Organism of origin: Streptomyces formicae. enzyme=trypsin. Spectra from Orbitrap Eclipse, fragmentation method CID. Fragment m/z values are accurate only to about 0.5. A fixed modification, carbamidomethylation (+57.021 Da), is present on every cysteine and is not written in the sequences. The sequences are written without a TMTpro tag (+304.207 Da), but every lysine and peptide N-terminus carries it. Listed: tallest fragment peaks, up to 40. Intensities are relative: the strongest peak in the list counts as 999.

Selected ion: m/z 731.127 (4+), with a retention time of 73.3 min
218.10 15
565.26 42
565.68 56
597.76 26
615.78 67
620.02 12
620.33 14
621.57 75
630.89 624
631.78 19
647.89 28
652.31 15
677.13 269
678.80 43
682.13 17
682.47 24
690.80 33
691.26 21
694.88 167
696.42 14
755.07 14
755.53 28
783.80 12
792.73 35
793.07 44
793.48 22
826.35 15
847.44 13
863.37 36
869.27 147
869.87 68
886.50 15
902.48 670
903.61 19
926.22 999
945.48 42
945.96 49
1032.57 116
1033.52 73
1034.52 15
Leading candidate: VYAGDQHPHGAQQPVPFEITQVAQ
Chance of being right: 0.90
Chemical formula: C125[13C]7H198N34[15N]2O39
Matched intensity: 67%
Neutral mass: 2920.479 Da
Fragment matches:
- 1032.57: y(9)
- 945.48: b(15)^2+
- 630.89: b(15)^3+
- 869.27: b(21)^3+
- 902.48: b(22)^3+
- 926.22: b(23)^3+
- 1033.52: y(9) 13C